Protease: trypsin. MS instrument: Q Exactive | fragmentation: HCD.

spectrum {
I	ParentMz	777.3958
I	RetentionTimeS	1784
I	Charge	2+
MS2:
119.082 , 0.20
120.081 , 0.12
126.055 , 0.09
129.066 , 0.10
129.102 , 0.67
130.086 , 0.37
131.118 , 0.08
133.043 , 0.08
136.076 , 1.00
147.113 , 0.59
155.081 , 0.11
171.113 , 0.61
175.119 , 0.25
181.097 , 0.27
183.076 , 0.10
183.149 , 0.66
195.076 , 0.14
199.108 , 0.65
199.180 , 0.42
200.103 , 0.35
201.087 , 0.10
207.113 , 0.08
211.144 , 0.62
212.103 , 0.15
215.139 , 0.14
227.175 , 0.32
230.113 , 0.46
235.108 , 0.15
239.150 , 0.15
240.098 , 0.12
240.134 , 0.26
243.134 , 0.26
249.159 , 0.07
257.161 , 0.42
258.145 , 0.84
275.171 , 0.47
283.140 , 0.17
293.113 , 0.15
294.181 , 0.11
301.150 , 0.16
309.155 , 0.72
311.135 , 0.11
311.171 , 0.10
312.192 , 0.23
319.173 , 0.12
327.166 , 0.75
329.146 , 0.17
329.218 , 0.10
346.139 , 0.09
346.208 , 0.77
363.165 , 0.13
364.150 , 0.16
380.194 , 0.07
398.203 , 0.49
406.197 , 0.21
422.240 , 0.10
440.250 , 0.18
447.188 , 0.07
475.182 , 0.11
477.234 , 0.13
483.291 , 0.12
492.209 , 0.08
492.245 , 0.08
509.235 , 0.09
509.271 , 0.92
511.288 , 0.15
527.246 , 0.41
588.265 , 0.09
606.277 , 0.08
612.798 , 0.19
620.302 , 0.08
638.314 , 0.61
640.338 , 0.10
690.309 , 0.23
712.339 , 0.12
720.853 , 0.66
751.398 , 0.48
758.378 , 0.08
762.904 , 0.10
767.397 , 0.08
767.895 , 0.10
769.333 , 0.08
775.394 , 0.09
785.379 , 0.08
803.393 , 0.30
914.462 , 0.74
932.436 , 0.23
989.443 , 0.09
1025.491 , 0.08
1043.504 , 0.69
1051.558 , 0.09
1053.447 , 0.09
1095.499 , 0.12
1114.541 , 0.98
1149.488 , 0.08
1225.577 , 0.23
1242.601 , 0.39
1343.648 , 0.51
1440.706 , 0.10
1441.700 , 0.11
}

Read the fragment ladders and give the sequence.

Given a precursor m/z of 777.3958 and a charge of 2+, the neutral mass equals 1552.777 Da.

y ions in order from the C-terminus, measured from water plus a proton (19.018):
y1 147.113: +128.095 = K
y2 275.171: +128.058 = Q
y3 346.208: +71.037 = A
y4 509.271: +163.063 = Y
y5 638.314: +129.043 = E
y6 751.398: +113.084 = L/I
y7 914.462: +163.064 = Y
y8 1043.504: +129.042 = E
y9 1114.541: +71.037 = A
y10 1242.601: +128.060 = Q
y11 1343.648: +101.047 = T
y12 1440.706: +97.058 = P
Mass difference, last y ion to MH+: 113.08 = L/I

b ions, from the N-terminus, starting at a proton (1.007):
b2 211.144: +210.137 = a gap (could be L/I + P, in either order)
b3 312.192: +101.048 = T
b4 440.250: +128.058 = Q
b5 511.288: +71.038 = A
b7 803.393: +292.105 = a gap (could be E + Y, in either order)

For the matched peptide, IPTQAEYLEYAQK, the calculated mass is 1552.777 Da. Caveat: nothing in these steps tells L from I.

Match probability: 99%
Marked peaks:
ion	m/z
y_1+	147.113
y_2+	275.171
y_3+	346.208
y_4+	509.271
y_5+	638.314
y_6+	751.398
y_7+	914.462
y_8+	1043.504
y_9+	1114.541
y_10+	1242.601
y_11+	1343.648
y_12+	1440.706
y_12++	720.853
b_2+	211.144
b_3+	312.192
b_4+	440.250
b_5+	511.288
b_7+	803.393
y_1-H2O+	129.102
y_1-NH3+	130.086
y_2-H2O+	257.161
y_2-NH3+	258.145
y_4-NH3+	492.245
y_5-H2O+	620.302
y_8-H2O+	1025.491
y_10-NH3+	1225.577
y_10-H2O++	612.798
y_12-NH3++	712.339
b_3-H2O+	294.181
b_4-H2O+	422.240
b_7-H2O+	785.379
a_2+	183.149
a_5+	483.291
a_7+	775.394
int. PT-CO	171.113
int. PT-H2O	181.097
int. AE-H2O	183.076
int. PT	199.108
int. QA	200.103
int. AE	201.087
int. YA-CO	207.113
int. TQ-H2O	212.103
int. LE-CO	215.139
int. TQ	230.113
int. YA	235.108
int. LE	243.134
int. TQA-H2O	283.140
int. EY	293.113
int. TQA	301.150
int. PTQ-H2O	309.155
int. QAE-H2O	311.135
int. PTQ	327.166
int. QAE	329.146
int. AEY-H2O	346.139
int. YAQ	363.165
int. AEY	364.150
int. PTQA	398.203
int. EYL	406.197
int. AEYL	477.234
int. QAEY	492.209
int. PTQAE	527.246
int. PTQAEY	690.309
Imm-Y	136.076
y_12+ isotope	1441.700